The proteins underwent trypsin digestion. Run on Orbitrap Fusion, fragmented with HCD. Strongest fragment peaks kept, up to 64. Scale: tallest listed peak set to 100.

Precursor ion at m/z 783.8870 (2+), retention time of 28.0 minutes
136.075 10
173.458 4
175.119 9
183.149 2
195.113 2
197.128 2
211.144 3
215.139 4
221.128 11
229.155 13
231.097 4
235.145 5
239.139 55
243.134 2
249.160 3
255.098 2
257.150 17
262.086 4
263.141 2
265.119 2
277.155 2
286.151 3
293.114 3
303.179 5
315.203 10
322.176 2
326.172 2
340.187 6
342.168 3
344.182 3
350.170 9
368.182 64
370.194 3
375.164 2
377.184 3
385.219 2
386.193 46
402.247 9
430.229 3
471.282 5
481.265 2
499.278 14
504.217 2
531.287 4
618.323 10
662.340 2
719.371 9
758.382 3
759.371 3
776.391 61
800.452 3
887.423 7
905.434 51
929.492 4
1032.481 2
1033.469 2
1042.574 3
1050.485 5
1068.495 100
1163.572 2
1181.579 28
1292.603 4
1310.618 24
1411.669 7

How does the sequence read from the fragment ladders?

Converting the precursor at m/z 783.8870 (2+) to neutral mass gives 1565.759 Da.

Start at 19.018 (water plus a proton) and follow the y series from the C-terminus:
y1 175.119: +156.101 = R
y2 303.179: +128.060 = Q
y3 402.247: +99.068 = V
y4 531.287: +129.040 = E
y5 618.323: +87.036 = S
y6 719.371: +101.048 = T
y7 776.391: +57.020 = G
y8 905.434: +129.043 = E
y9 1068.495: +163.061 = Y
y10 1181.579: +113.084 = L/I
y11 1310.618: +129.039 = E
y12 1411.669: +101.051 = T
Going from the last y ion to the whole peptide (MH+): 155.10 = L/I with the terminal +42.01

The b-ion series, read from the N-terminus, with a start of 1.007 (one proton):
b2 257.150: +256.143 = a gap, perhaps K + Q
b3 386.193: +129.043 = E
b4 499.278: +113.085 = L/I
b5 662.340: +163.062 = Y

The spectrum is assigned to (ac)-ITEIYEGTSEVQR, calculated mass 1565.757 Da. Caveat: nothing in these steps tells L from I.

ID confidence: 0.90
Peak annotations:
- 175.12: y1+ +R
- 303.18: y2+ +Q
- 402.25: y3+ +V
- 531.29: y4+ +E
- 618.32: y5+ +S
- 719.37: y6+ +T
- 776.39: y7+ +G
- 905.43: y8+ +E
- 1068.50: y9+ +Y
- 1181.58: y10+ +I
- 1310.62: y11+ +E
- 1411.67: y12+ +T
- 257.15: b2+ +(ac)-IT
- 386.19: b3+ +E
- 499.28: b4+ +I
- 662.34: b5+ +Y
- 286.15: y2-NH3+
- 385.22: y3-NH3+
- 758.38: y7-H2O+
- 759.37: y7-NH3+
- 887.42: y8-H2O+
- 1050.49: y9-H2O+
- 1163.57: y10-H2O+
- 1292.60: y11-H2O+
- 239.14: b2-H2O+
- 368.18: b3-H2O+
- 481.27: b4-H2O+
- 229.16: a2+
- 471.28: a4+
- 215.14: int(EI-CO)
- 231.10: int(TE)
- 243.13: int(EI)
- 249.16: int(IY-CO)
- 265.12: int(YE-CO)
- 277.16: int(IY)
- 293.11: int(YE)
- 326.17: int(TEI-H2O)
- 344.18: int(TEI)
- 136.08: Imm-Y